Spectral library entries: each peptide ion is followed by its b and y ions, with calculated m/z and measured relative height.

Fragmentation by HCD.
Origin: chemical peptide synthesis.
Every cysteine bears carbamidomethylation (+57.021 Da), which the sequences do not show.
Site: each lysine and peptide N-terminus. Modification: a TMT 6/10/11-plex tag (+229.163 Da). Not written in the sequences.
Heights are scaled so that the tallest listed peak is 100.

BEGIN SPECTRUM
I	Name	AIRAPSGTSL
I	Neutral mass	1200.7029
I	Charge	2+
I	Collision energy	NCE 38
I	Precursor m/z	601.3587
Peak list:
132.1019(31) = y1;
219.1339(100) = y2;
301.2073(35) = b1;
320.1816(9) = y3;
369.7448(8) = b5 2+;
413.2608(26) = b6 2+;
414.2914(28) = b2;
441.7716(18) = b7 2+;
492.2954(42) = b8 2+;
535.8114(97) = b9 2+;
561.2878(46) = y6;
570.3925(20) = b3;
632.3250(18) = y7;
641.4296(15) = b4;
788.4261(17) = y8;
825.5144(5) = b6;
882.5359(11) = b7;
901.5101(29) = y9;
983.5836(12) = b8;
1070.6156(6) = b9
END SPECTRUM

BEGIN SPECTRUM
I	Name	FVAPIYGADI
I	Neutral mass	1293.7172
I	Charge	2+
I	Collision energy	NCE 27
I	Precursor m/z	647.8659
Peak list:
132.1019(6) = y1;
247.1288(25) = y2;
318.1660(4) = y3;
476.3070(4) = b2;
538.2507(11) = y5;
547.3442(26) = b3;
757.4810(100) = b5;
920.5443(22) = b6;
977.5658(13) = b7;
1048.6029(16) = b8;
1163.6299(10) = b9
END SPECTRUM

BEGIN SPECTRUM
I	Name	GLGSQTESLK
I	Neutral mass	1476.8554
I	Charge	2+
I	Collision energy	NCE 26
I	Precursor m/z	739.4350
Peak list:
287.1917(31) = b1;
376.2757(100) = y1;
400.2757(69) = b2;
457.2972(23) = b3;
489.3598(27) = y2;
544.3292(24) = b4;
576.3918(80) = y3;
672.3878(42) = b5;
705.4344(28) = y4;
773.4355(23) = b6;
806.4821(31) = y5;
902.4781(69) = b7;
934.5406(21) = y6;
989.5101(36) = b8;
1021.5727(25) = y7;
1078.5941(89) = y8;
1102.5941(58) = b9;
1191.6782(23) = y9
END SPECTRUM

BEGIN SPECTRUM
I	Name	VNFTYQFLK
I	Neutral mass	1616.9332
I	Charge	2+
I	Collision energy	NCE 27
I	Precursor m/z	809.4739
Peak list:
329.2386(100) = b1;
376.2757(97) = y1;
443.2816(35) = b2;
489.3598(43) = y2;
590.3500(42) = b3;
636.4282(43) = y3;
691.3976(37) = b4;
764.4868(42) = y4;
854.4610(31) = b5;
927.5501(39) = y5;
982.5195(30) = b6;
1129.5880(26) = b7;
1175.6663(17) = y7;
1242.6720(23) = b8;
1289.7091(52) = y8
END SPECTRUM

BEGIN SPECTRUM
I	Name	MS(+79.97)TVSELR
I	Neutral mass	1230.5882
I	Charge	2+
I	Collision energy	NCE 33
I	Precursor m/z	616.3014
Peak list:
175.1190(35) = y1;
288.2030(100) = y2;
361.2107(13) = b1;
417.2456(4) = y3;
504.2776(14) = y4;
528.2090(6) = b2;
603.3461(6) = y5;
629.2567(1) = b3;
704.3937(19) = y6;
728.3251(6) = b4;
871.3921(2) = y7;
944.3998(8) = b6;
1057.4839(4) = b7
END SPECTRUM

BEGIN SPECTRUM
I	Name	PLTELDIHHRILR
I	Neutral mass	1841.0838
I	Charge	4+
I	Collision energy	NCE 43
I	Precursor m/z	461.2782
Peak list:
175.1190(100) = y1;
277.8402(4) = y6 3+;
279.1977(4) = y4 2+;
288.2030(13) = y2;
327.2230(16) = b1;
347.7272(24) = y5 2+;
401.2871(22) = y3;
416.2567(27) = y6 2+;
440.3070(91) = b2;
472.7987(38) = y7 2+;
530.3121(18) = y8 2+;
541.3547(42) = b3;
586.8542(7) = y9 2+;
651.3755(4) = y10 2+;
670.3973(24) = b4;
694.4471(7) = y5;
898.5083(4) = b6
END SPECTRUM

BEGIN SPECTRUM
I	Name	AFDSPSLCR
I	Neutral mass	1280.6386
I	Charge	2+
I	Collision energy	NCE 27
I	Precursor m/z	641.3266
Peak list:
175.1190(16) = y1;
301.2073(16) = b1;
335.1496(2) = y2;
448.2757(6) = b2;
563.3027(100) = b3;
632.3185(30) = y5;
650.3347(10) = b4;
719.3505(89) = y6;
834.4195(9) = b6;
947.5035(10) = b7;
981.4459(11) = y8;
1107.5342(5) = b8
END SPECTRUM

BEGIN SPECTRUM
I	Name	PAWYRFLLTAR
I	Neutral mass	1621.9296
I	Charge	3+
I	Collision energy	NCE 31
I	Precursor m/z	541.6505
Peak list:
175.1190(90) = y1;
246.1561(5) = y2;
347.2037(27) = y3;
398.2601(29) = b2;
438.7743(5) = y7 2+;
452.2556(68) = b5 2+;
460.2878(56) = y4;
520.3060(8) = y8 2+;
525.7898(10) = b6 2+;
573.3719(41) = y5;
582.3318(31) = b7 2+;
584.3394(51) = b3;
613.3456(9) = y9 2+;
638.8738(29) = b8 2+;
648.8642(23) = y10 2+;
689.3976(82) = b9 2+;
720.4403(72) = y6;
724.9162(100) = b10 2+;
747.4027(19) = b4
END SPECTRUM